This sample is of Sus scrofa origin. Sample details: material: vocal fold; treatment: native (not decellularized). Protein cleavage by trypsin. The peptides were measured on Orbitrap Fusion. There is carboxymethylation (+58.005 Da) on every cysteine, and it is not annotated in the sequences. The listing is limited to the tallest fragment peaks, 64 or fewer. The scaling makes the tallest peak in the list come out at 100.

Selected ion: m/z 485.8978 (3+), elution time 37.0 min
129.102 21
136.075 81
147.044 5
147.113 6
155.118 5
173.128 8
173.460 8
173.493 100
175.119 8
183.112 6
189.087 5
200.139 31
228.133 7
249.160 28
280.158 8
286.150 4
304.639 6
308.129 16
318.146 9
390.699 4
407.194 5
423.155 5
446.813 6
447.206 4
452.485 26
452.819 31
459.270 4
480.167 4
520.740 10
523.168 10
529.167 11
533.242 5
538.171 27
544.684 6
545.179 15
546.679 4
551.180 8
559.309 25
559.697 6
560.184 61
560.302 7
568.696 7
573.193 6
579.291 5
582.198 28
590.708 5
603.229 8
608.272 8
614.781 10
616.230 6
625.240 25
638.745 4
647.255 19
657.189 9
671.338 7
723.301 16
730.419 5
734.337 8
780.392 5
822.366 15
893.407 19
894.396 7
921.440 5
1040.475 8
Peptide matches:
  NLSTFAVDGKDCK (prob. 99%)
PTMs: only the fixed ones; Calculated monoisotopic mass: 1454.6711 Da; Matched intensity: 21%; Residues whose order the peaks leave open: N1-L2, S3-T4, G9-K10
Peak annotations: 129.102 -> y1-H2O | 147.113 -> y1 | 200.139 -> a2 | 228.133 -> b2 | 304.639 -> y5^2+ | 308.129 -> y2 | 423.155 -> y3 | 447.206 -> y8^2+ | 520.740 -> y9^2+ | 533.242 -> y4-H2O | 608.272 -> y5 | 614.781 -> y11^2+ | 723.301 -> y6 | 822.366 -> y7 | 893.407 -> y8 | 1040.475 -> y9